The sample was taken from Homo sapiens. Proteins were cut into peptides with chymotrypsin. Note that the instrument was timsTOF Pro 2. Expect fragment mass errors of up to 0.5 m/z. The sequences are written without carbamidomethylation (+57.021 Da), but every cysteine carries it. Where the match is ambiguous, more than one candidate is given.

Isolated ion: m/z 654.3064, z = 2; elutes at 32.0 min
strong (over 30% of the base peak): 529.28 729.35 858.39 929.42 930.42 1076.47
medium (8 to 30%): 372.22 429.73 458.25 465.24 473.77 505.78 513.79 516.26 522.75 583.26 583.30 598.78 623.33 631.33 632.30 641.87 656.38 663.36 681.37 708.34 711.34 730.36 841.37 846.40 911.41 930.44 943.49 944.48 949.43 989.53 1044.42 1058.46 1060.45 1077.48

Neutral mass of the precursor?
The calculation (m/z − 1.00728) × 2 returns 1306.598 Da.

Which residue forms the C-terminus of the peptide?
Asparagine [N].

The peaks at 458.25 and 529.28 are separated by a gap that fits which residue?
The spacing comes out at 71.03. That corresponds to alanine (A), residue mass 71.04.

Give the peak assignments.
m/z 708.34: y6
m/z 458.25: b4
m/z 529.28: b5 +A
m/z 729.35: b7 +AE
m/z 858.39: b8 +E
m/z 929.42: b9 +A
m/z 1076.47: b10 +F
m/z 583.30: b6-NH3
m/z 711.34: b7-H2O
m/z 841.37: b8-NH3
m/z 911.41: b9-H2O
m/z 1058.46: b10-H2O
m/z 730.36: b7 M+1
m/z 930.42: b9 M+1
m/z 1077.48: b10 M+1

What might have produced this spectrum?
SLEQAAEEAFVN (confidence 0.99)

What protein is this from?
Clathrin light chain A (CLTA, P09496), residues 189 to 200.

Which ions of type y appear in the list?
y6.